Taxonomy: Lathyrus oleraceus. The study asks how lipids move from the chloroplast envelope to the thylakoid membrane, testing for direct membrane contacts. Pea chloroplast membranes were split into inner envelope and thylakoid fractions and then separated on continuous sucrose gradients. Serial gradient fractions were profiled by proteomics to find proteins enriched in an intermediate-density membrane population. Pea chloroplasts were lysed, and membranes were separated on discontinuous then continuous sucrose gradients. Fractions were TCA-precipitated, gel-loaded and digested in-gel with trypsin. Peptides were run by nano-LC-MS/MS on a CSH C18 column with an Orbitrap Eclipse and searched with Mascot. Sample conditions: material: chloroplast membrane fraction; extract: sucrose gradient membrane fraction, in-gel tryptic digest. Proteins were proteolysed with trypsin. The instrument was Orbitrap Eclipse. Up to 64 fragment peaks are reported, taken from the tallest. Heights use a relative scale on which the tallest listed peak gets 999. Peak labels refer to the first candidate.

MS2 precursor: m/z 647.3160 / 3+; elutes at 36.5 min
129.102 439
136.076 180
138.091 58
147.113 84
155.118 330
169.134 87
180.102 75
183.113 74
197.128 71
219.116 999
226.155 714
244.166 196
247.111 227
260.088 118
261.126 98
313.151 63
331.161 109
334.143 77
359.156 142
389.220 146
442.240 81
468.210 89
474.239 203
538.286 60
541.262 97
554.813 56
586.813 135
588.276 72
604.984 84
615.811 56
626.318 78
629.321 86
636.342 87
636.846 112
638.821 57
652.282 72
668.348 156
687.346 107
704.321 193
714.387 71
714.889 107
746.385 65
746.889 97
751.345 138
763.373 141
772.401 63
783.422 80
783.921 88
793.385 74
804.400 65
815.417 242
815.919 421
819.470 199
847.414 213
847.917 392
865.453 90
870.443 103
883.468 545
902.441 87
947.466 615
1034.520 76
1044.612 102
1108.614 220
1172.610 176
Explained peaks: 129.102 y(1)-H2O, 136.076 immonium Y, 147.113 y(1), 183.113 b(2)-CH4SO, 219.116 a(2), 226.155 y(2)-H2O, 244.166 y(2), 247.111 b(2), 260.088 internal SDG, 261.126 y(4)²⁺, 334.143 b(3), 359.156 internal VSDG, 389.220 internal YPK, 474.239 y(8)²⁺, 538.286 y(9)²⁺, 541.262 b(6)-CH4SO, 586.813 y(10)²⁺, 652.282 y(5), 668.348 y(11)²⁺, 704.321 b(7)-CH4SO, 746.385 y(13)²⁺, 746.889 y(13)²⁺+i, 751.345 y(6), 847.414 y(15)²⁺, 847.917 y(15)²⁺+i, 947.466 y(8), 1172.610 y(10)
Leading candidate: M[Oxidation]VSDGVYPKPVVMM[Dioxidation]NPK
Confidence: 0.50
Other possibilities: M[Oxidation]VSDGVYPKPVVM[Dioxidation]MNPK (0.40)
The site of the modification is ambiguous.
Protein: DUF1995 domain-containing protein (KIW84_057013, A0A9D4X4Q5)